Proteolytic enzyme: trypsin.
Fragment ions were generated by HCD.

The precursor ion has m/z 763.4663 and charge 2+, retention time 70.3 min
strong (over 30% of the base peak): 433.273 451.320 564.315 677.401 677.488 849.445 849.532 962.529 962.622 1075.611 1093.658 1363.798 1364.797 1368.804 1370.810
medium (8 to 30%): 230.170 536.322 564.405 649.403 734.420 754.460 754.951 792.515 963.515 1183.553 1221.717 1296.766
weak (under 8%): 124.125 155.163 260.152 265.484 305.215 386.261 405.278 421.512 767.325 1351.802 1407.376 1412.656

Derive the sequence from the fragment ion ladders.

The precursor sits at m/z 763.4663 with charge 2+, so the neutral mass is 1524.918 Da.

y series, read from the C-terminus, beginning at water plus a proton (19.018):
y1 451.320: +432.302 = K(+304.21)
y2 564.405: +113.085 = L/I
y3 677.488: +113.083 = L/I
y4 792.515: +115.027 = D
y5 849.532: +57.017 = G
y6 962.622: +113.090 = L/I
y7 1093.658: +131.036 = M
From: last y ion; to: whole peptide (MH+); difference: 432.27 = Q with the terminal +304.21

b fragments, read from the N-terminus, starting with one proton (1.007):
b1 433.273: +432.266 = Q with the terminal +304.21
b2 564.315: +131.042 = M
b3 677.401: +113.086 = L/I
b4 734.420: +57.019 = G
b5 849.445: +115.025 = D
b6 962.529: +113.084 = L/I
b7 1075.611: +113.082 = L/I
Last b ion to MH+ minus water: 432.30 = K(+304.21)

The spectrum is assigned to [TMTpro]-QMLGDLIK[TMTpro], calculated mass 1524.919 Da. The steps do not tell L from I, so the letters chosen there are not shown by the ladders.

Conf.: confident, 99%
Peaks accounted for:
| m/z | ion |
|---|---|
| 305.215 | whole tag |
| 405.278 | a1 |
| 433.273 | b1 |
| 451.320 | y1 |
| 536.322 | a2 |
| 564.315 | b2 |
| 564.405 | y2 |
| 649.403 | a3 |
| 677.401 | b3 |
| 677.488 | y3 |
| 734.420 | b4 |
| 754.460 | p-18^2+ |
| 754.951 | p-17^2+ |
| 792.515 | y4 |
| 849.445 | b5 |
| 849.532 | y5 |
| 962.529 | b6 |
| 962.622 | y6 |
| 1075.611 | b7 |
| 1093.658 | y7 |